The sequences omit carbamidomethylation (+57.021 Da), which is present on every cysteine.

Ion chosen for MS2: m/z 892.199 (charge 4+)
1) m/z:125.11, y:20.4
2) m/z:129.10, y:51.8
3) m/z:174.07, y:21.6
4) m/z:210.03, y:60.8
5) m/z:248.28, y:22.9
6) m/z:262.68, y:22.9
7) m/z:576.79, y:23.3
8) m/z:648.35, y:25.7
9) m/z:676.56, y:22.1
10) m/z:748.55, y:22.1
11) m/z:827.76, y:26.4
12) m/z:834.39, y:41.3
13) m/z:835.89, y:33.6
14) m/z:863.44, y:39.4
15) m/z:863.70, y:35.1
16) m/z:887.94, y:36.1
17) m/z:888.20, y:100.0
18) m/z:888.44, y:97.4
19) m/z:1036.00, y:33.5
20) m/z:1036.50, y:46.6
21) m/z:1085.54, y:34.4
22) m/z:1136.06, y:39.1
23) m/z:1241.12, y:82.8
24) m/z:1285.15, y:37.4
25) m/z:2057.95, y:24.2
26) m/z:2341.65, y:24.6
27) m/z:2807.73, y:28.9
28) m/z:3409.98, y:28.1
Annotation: 834.39: y8, 1036.00: y21^2+, 1136.06: y23^2+ +TV, 1241.12: y25^2+ +PL, 827.76: y25^3+, 863.44: y33^4+, 1085.54: b9, 129.10: y1-18, 887.94: precursor-17^4+, 863.70: y33^4+ M+1, 888.20: precursor-17^4+ M+1, 888.44: precursor-17^4+ M+2, 1036.50: y21^2+ M+1
Rank 1: DKRDLQNQSPLTVSSVKASSSSSNSKDGAKDSNK (low)

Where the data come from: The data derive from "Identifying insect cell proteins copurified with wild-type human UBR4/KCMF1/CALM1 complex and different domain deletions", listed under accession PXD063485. Source species: Trichoplusia ni. Sample details: strain: High Five cells; material: purified recombinant human UBR4/KCMF1/CALM1 complex with copurified insect proteins; extract: HisTrap affinity and size-exclusion purification. Digestion protease: Asp-N. Acquisition details: instrument Orbitrap Exploris 480, fragmentation HCD.